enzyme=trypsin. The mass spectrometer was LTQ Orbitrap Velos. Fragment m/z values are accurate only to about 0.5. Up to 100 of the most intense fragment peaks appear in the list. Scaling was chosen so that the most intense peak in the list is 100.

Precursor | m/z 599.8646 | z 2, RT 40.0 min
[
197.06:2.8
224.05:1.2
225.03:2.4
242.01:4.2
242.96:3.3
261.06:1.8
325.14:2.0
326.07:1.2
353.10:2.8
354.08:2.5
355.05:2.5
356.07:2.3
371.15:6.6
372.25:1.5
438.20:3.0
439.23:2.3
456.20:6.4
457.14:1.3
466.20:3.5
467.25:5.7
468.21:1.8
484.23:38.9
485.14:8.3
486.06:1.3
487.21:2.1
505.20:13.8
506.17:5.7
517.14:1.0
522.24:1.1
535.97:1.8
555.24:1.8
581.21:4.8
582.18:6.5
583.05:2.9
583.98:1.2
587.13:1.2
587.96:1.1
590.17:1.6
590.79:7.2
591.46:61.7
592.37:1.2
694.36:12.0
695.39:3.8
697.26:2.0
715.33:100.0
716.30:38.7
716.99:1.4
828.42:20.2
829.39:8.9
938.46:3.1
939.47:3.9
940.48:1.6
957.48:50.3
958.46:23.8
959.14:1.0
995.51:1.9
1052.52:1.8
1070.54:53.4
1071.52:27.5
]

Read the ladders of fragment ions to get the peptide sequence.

Charge 2+ and m/z 599.8646 put the neutral mass of the precursor at 1197.715 Da.

y series | from C-terminus | start H2O + H+ (19.018):
y(n) 261.06: +242.04 = a mass that would fit E + L/I, or K/Q + N
y(n) 505.20: +244.14 = a mass that would fit D + E, or F + P, or L/I + M, or M(+15.99) + P
y(n) 715.33: +210.13 = a mass that would fit L/I + P
y(n) 828.42: +113.09 = L/I
y(n) 957.48: +129.06 = E
y(n) 1070.54: +113.06 = L/I
The last y ion falls 128.18 short of MH+, which corresponds to K/Q

b series (read from the N-terminus; start 1.007, a proton):
b2 242.01: +241.00 = a mass that would fit K/Q + L/I
b3 371.15: +129.14 = E
b4 484.23: +113.08 = L/I
b5 581.21: +96.98 = P
b6 694.36: +113.15 = L/I
b8 938.46: +244.10 = a mass that would fit D + E, or F + P, or L/I + M, or M(+15.99) + P
b9 995.51: +57.05 = G
Remaining mass between the last b ion and MH+ - H2O: 185.20 = a mass that would fit A + N, or G + K/Q

These steps get as far as (K/Q)LELPL[244.10]G[185.20], leaving the gaps open. L stands for leucine or isoleucine, which have the same mass.

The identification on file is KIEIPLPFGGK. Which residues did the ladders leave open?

244.10 Da is PF, whose residues add up to 244.121.
185.20 Da is GK, whose residues add up to 185.116.
Whole peptide: calculated 1197.712 Da, measured 1197.715.

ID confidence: confident
Ions assigned:
715.33,y7
1070.54,y10
957.48,y9
484.23,b4
716.30,y7 M+1
1071.52,y10 M+1
958.46,y9 M+1
828.42,y8
505.20,y5
694.36,b6
829.39,y8 M+1
485.14,b4 M+1
590.79,prec-H2O++
371.15,b3
456.20,a4
467.25,b4-NH3
506.17,y5 M+1
581.21,b5
242.01,b2
939.47,y9-H2O
695.39,b6 M+1
466.20,b4-H2O
938.46,b8
353.10,b3-H2O
225.03,b2-NH3
487.21,y5-H2O
995.51,b9
261.06,y3
468.21,b4-NH3 M+1
372.25,b3 M+1